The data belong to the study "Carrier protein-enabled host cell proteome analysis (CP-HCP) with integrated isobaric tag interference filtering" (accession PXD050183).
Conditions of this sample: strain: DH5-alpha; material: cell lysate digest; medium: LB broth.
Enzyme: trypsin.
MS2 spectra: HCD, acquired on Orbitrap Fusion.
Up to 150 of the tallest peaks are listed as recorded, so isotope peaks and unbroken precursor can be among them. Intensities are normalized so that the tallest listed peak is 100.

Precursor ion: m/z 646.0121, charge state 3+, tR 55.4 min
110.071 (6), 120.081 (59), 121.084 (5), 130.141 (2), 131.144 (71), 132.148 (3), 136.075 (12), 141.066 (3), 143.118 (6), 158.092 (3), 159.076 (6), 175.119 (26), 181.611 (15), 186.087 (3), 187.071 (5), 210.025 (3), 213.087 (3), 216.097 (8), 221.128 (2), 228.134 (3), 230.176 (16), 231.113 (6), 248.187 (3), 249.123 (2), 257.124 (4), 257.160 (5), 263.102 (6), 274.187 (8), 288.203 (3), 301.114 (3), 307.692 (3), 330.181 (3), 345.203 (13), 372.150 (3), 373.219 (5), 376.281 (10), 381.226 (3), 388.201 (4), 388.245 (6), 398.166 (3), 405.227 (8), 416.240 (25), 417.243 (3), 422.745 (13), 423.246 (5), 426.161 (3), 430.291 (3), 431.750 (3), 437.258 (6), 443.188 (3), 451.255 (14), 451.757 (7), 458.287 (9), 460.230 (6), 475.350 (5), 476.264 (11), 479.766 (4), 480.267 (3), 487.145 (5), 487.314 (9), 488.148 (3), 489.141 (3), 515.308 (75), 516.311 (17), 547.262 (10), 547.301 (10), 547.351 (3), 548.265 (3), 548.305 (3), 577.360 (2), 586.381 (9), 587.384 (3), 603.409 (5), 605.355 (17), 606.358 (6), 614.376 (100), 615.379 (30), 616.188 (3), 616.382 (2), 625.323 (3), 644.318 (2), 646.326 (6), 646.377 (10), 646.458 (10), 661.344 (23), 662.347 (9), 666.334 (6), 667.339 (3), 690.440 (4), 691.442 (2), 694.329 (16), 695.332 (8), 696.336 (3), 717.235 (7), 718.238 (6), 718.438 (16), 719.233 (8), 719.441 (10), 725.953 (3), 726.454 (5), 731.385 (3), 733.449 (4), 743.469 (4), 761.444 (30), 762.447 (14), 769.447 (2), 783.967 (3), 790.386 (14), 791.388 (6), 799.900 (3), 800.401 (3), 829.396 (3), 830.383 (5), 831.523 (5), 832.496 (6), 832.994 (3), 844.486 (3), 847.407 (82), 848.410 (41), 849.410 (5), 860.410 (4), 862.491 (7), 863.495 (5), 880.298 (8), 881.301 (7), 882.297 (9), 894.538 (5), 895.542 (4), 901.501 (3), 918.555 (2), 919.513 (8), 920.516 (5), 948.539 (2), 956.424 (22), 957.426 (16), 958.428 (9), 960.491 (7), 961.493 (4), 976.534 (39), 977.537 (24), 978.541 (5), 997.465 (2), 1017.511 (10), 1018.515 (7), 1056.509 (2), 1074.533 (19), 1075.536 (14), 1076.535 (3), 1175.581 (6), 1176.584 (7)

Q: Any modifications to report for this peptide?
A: Yes, modified as follows: a TMT 6/10/11-plex tag on the N-terminus.

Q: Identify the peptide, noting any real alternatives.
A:
1. [TMT6plex]-DAVVFTGGIGENAAMVR (99%)

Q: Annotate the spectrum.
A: 175.119 y1, 274.187 y2, 405.227 y3, 476.264 y4, 547.301 y5, 661.344 y6, 790.386 y7, 847.407 y8, 960.491 y9, 1017.511 y10, 1074.533 y11, 1175.581 y12, 614.376 b4, 761.444 b5, 862.491 b6, 919.513 b7, 976.534 b8, 158.092 y1-NH3, 257.160 y2-NH3, 388.201 y3-NH3, 644.318 y6-NH3, 829.396 y8-H2O, 830.383 y8-NH3, 901.501 b7-H2O, 948.539 a8, 141.066 int(TG-H2O), 159.076 int(TG), 186.087 int(NA), 187.071 int(GE), 216.097 int(TGG), 221.128 int(FT-CO), 228.134 int(GGI), 231.113 int(FT-H2O), 249.123 int(FT), 257.124 int(NAA), 301.114 int(GEN), 372.150 int(GENA), 120.081 immonium F, 130.141 reporter, 131.144 reporter, 121.084 immonium F M+1, 132.148 reporter M+1, 548.305 y5 M+1, 615.379 b4 M+1, 616.382 b4 M+2, 662.347 y6 M+1, 762.447 b5 M+1, 791.388 y7 M+1, 848.410 y8 M+1, 849.410 y8 M+2, 863.495 b6 M+1, 920.516 b7 M+1, 961.493 y9 M+1, 977.537 b8 M+1, 978.541 b8 M+2, 1018.515 y10 M+1, 1075.536 y11 M+1, 1076.535 y11 M+2, 1176.584 y12 M+1

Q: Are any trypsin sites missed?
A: Zero.

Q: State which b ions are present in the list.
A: b4, b5, b6, b7 and b8.